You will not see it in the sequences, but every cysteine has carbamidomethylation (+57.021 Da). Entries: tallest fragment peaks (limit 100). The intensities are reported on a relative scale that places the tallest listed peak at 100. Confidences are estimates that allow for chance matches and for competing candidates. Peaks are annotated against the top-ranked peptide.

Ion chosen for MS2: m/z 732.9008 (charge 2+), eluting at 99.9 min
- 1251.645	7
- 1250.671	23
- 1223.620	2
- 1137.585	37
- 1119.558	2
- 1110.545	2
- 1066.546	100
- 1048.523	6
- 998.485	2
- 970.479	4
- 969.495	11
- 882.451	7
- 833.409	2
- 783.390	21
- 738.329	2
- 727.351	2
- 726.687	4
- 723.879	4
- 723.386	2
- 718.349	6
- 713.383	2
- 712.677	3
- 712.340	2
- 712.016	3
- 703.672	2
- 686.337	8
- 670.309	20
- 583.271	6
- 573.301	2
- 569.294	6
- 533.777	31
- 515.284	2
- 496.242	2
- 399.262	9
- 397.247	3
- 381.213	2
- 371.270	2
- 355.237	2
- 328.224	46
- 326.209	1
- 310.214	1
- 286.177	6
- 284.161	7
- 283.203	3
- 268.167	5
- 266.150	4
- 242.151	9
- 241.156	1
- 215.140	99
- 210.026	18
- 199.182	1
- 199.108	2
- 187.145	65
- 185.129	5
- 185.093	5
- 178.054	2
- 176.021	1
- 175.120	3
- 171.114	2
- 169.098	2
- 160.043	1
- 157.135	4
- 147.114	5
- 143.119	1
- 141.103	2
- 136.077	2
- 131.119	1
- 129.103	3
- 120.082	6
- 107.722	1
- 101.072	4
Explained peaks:
1066.546 y_10
215.140 b_2
187.145 a_2
328.224 b_3
1137.585 y_11
533.777 y_10^2
1250.671 y_12
783.390 y_7
670.309 y_6
969.495 y_9
399.262 b_4
284.161 internal PSV
882.451 y_8
120.082 imm F
1048.523 y_10-H2O
569.294 y_11^2
583.271 y_5
147.114 y_1
185.129 internal IA
185.093 internal PS
266.150 internal PSV-H2O
157.135 internal IA-CO
129.103 y_1-H2O
397.247 internal PSVL
381.213 y_3
496.242 y_4
1119.558 y_11-H2O
169.098 internal AP
141.103 internal AP-CO
310.214 b_3-H2O
Likeliest peptide: TLIAPSVLSSDFSK
ID confidence: 0.99
Runners-up: none found
PTMs: none
Monoisotopic mass: 1463.7872 Da
Error: -0.1 ppm
Share of listed intensity explained: 80%
Neutral mass: 1463.787 Da
Stretches of unproven order: T1-L2, F12-S13

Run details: The digesting enzyme was trypsin. What were the spectra measured on? Q Exactive.